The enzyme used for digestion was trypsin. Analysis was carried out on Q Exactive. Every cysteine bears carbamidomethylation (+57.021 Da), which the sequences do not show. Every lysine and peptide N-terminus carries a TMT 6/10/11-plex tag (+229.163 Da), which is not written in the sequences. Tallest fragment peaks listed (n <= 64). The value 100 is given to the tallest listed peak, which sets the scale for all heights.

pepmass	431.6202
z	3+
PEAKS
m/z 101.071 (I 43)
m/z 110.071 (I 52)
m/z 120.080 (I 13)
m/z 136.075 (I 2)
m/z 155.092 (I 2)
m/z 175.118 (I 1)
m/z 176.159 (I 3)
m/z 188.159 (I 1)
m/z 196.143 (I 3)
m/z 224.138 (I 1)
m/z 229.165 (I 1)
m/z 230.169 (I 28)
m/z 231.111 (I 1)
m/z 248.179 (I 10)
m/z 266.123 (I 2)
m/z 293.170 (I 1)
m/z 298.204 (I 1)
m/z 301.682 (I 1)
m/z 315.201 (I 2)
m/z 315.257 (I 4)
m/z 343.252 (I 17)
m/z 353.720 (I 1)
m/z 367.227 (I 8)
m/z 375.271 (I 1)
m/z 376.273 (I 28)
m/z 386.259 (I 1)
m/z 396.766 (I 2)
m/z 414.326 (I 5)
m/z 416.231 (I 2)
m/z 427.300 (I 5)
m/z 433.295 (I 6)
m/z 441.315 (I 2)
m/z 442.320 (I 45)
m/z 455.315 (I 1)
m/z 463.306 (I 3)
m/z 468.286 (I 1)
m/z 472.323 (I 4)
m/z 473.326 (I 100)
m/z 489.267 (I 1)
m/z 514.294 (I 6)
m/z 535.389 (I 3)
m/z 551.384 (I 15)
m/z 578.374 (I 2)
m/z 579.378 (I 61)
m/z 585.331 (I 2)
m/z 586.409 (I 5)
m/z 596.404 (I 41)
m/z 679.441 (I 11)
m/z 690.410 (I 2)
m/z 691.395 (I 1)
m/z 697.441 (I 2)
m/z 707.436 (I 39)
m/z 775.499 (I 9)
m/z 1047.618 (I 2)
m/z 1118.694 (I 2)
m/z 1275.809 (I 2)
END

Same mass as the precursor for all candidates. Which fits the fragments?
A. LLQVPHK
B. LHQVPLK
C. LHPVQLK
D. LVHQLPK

Final answer: D, LVHQLPK. The b and y ions that match come to 2 for A, 4 for B, 2 for C and 7 for D.

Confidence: secure
Assignments:
y1: 376.273
y2: 473.326
y3: 586.409
b1: 343.252
b2: 442.320
b3: 579.378
b4: 707.436
y2-H2O: 455.315
y4-NH3: 697.441
b4-NH3: 690.410
a1: 315.257
a2: 414.326
a3: 551.384
a4: 679.441
int(HQ): 266.123
imm. Q: 101.071
imm. H: 110.071
cleaved tag: 230.169